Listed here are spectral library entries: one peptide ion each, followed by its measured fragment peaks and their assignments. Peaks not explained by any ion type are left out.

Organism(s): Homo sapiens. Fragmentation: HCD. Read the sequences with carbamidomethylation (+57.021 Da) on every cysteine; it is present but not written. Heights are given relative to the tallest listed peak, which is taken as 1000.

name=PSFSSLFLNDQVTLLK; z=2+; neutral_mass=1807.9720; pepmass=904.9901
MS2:
120.081/336 <Imm-F>
129.102/80 <y1-H2O>
130.086/40 <y1-NH3>
147.113/140 <y1>
157.097/185 <a2>
167.081/270 <b2-H2O>
185.092/358 <b2>
207.112/85 <internal SF-CO>
215.138/31 <internal TL>
217.096/25 <internal SF-H2O>
233.164/33 <internal LF-CO>
235.107/89 <internal SF>
260.196/237 <y2>
261.158/31 <internal LF>
270.144/56 <internal SSL-H2O>
288.154/23 <internal SSL>
304.128/121 <internal SFS-H2O>
304.162/45 <a3>
314.149/380 <b3-H2O>
322.139/80 <internal SFS>
332.159/224 <b3>
343.160/22 <internal LND>
348.191/33 <internal SLF>
358.135/38 <internal NDQ>
373.282/130 <y3>
391.195/78 <a4>
401.182/170 <b4-H2O>
419.191/267 <b4>
435.223/36 <internal FSSL>
474.326/340 <y4>
488.213/260 <b5-H2O>
506.223/137 <b5>
573.396/85 <y5>
591.312/173 <a6>
601.298/330 <b6-H2O>
619.305/206 <b6>
684.429/65 <y6-NH3>
701.454/203 <y6>
738.382/99 <a7>
748.364/118 <b7-H2O>
766.375/196 <b7>
816.478/191 <y7>
861.447/27 <b8-H2O>
879.459/99 <b8>
895.984/36 <p-H2O 2+>
896.474/73 <p-NH3 2+>
930.524/654 <y8>
993.507/32 <b9>
1026.585/30 <y9-NH3>
1043.608/744 <y9>
1108.538/28 <b10>
1190.674/1000 <y10>
1303.758/320 <y11>
1335.643/37 <b12>
1372.781/38 <y12-H2O>
1390.788/269 <y12>
1418.686/32 <b13-H2O>
1460.804/27 <y13-NH3>
1477.820/301 <y13>
1624.888/125 <y14>
1711.922/89 <y15>
Estimated probability: 0.99

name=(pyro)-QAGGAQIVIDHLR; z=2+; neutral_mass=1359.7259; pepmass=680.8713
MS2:
110.072/20 <Imm-H>
158.092/17 <y1-NH3>
175.119/208 <y1>
183.077/18 <b2>
185.165/63 <internal IV-CO>
200.103/47 <internal AQ>
212.104/19 <a3>
213.160/46 <internal IV>
242.150/40 <internal QI>
257.124/23 <internal GAQ>
269.126/85 <a4>
288.203/141 <y2>
297.120/551 <b4>
314.145/44 <internal GGAQ>
340.161/192 <a5>
368.157/819 <b5>
408.236/15 <y3-NH3>
425.262/338 <y3>
433.267/23 <y7 2+>
488.289/101 <y8-H2O 2+>
496.216/719 <b6>
497.296/129 <y8 2+>
532.816/75 <y9 2+>
540.290/500 <y4>
561.329/52 <y10 2+>
581.307/123 <a7>
589.834/112 <y11 2+>
609.300/592 <b7>
636.348/16 <y5-NH3>
653.374/687 <y5>
671.864/108 <p-H2O 2+>
672.361/247 <p-NH3 2+>
708.370/180 <b8>
752.442/1000 <y6>
865.527/524 <y7>
976.553/58 <y8-NH3>
993.584/188 <y8>
1073.545/37 <b11>
1186.632/43 <b12>
Estimated probability: 0.99

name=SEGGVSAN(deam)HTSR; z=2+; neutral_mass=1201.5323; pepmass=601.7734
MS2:
158.093/88 <y1-NH3>
175.119/427 <y1>
189.087/545 <a2>
217.082/333 <b2>
244.093/82 <internal EGG>
256.093/70 <b3-H2O>
262.152/74 <y2>
274.105/86 <b3>
313.115/88 <b4-H2O>
331.125/277 <b4>
387.180/131 <y7 2+>
412.183/69 <b5-H2O>
436.717/70 <y8 2+>
465.224/66 <y9 2+>
484.732/75 <y10-H2O 2+>
493.737/124 <y10 2+>
500.257/468 <y4>
615.284/185 <y5>
686.320/244 <y6>
755.350/129 <y7-H2O>
773.354/1000 <y7>
872.423/121 <y8>
929.446/199 <y9>
968.458/89 <y10-H2O>
986.464/615 <y10>
Estimated probability: 0.99

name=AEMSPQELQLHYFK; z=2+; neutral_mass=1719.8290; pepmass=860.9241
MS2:
101.072/98 <Imm-Q>
102.056/83 <Imm-E>
104.053/261 <Imm-M>
110.072/131 <Imm-H>
120.081/177 <Imm-F>
129.103/280 <y1-H2O>
130.087/144 <y1-NH3>
136.076/491 <Imm-Y>
147.113/294 <y1>
157.097/72 <internal SP-CO>
173.093/355 <a2>
185.092/64 <internal SP>
191.085/106 <internal MS-CO>
198.124/48 <internal PQ-CO>
201.070/47 <internal MS-H2O>
201.087/1000 <b2>
219.080/252 <internal MS>
226.119/293 <internal PQ>
242.150/82 <internal LQ>
258.109/62 <internal QE>
294.182/278 <y2>
301.131/90 <internal HY>
332.128/260 <b3>
355.162/235 <internal PQE>
391.166/46 <a4>
401.150/69 <b4-H2O>
419.160/160 <b4>
442.193/51 <internal SPQE>
457.245/297 <y3>
468.246/72 <internal PQEL>
594.305/365 <y4>
642.843/48 <y10-H2O 2+>
651.847/855 <y10 2+>
695.363/240 <y11 2+>
707.389/204 <y5>
709.391/72 <internal PQELQL>
835.448/186 <y6>
851.921/268 <p-H2O 2+>
948.534/226 <y7>
1077.577/262 <y8>
1188.602/76 <y9-NH3>
1205.640/87 <y9>
1264.607/52 <b11>
1284.677/51 <y10-H2O>
1302.687/740 <y10>
1389.720/172 <y11>
1520.759/81 <y12>
Estimated probability: 0.99

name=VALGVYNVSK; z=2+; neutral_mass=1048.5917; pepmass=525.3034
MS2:
129.103/416 <y1-H2O>
130.086/211 <y1-NH3>
136.076/233 <Imm-Y>
143.118/903 <a2>
147.113/253 <y1>
157.097/112 <internal GV>
157.134/208 <internal AL-CO>
171.113/1000 <b2>
185.129/97 <internal AL>
186.124/91 <internal NV-CO>
214.118/32 <internal NV>
216.134/41 <y2-H2O>
234.145/258 <y2>
242.151/75 <internal ALG>
250.119/29 <internal YN-CO>
270.181/73 <internal LGV>
278.113/289 <internal YN>
313.223/86 <a4>
320.160/38 <internal GVY>
333.212/151 <y3>
341.218/70 <b4>
377.184/146 <internal VYN>
430.229/32 <y4-NH3>
434.203/127 <internal GVYN>
447.256/250 <y4>
464.216/29 <internal YNVS>
593.296/27 <y5-NH3>
610.327/857 <y5>
709.390/151 <y6>
749.379/27 <y7-NH3>
766.411/844 <y7>
816.461/240 <b8>
879.498/351 <y8>
950.535/223 <y9>
Estimated probability: 0.99